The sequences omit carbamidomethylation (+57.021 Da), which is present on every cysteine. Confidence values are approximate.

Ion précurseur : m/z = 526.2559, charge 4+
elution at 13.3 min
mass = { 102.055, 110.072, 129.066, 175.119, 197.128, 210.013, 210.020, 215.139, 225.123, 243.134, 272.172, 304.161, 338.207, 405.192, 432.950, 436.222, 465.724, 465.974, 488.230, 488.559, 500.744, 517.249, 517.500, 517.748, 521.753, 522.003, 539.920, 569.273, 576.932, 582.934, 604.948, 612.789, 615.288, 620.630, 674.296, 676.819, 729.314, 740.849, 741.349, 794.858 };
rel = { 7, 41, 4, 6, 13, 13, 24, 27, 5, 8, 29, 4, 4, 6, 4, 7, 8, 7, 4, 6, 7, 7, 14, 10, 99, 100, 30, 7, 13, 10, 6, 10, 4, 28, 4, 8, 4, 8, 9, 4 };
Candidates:
  ELLEHQQSHEGERQEPR (confidence 0.99)
Elemental formula: C86H136N30O32; Mass error: +0.4 ppm; Matched intensity: 76%; Backbone bonds with an ion: 11 of 16; Protein match: Zinc finger protein 646 (ZNF646, O15015); Location: 308-324; Species: Homo sapiens; Observed mass: 2100.994 Da
What each peak is: {"y1": 175.12, "y2": 272.17, "y7^2+": 436.22, "y8^2+": 500.74, "y9^2+": 569.27, "y10^2+": 612.79, "y11^2+": 676.82, "y12^2+": 740.85, "y13^3+": 539.92, "y14^3+": 582.93, "y15^3+": 620.63, "y15^4+": 465.72, "b2": 243.13, "b2-18": 225.12, "b3-18": 338.21, "a1": 102.06, "a2": 215.14, "prec-18^4+": 521.75, "prec-17^4+": 522.00, "imm(H)": 110.07, "y15^4+ isotope": 465.97, "y12^2+ isotope": 741.35}

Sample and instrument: The specimen is from Homo sapiens. Recorded for this sample: strain: U2OS; material: cells; extract: SUMO-modified peptides enriched; method: Q Exactive HF, unfractionated; fraction: unfractionated. The proteins underwent trypsin digestion. The data were collected using HCD fragmentation.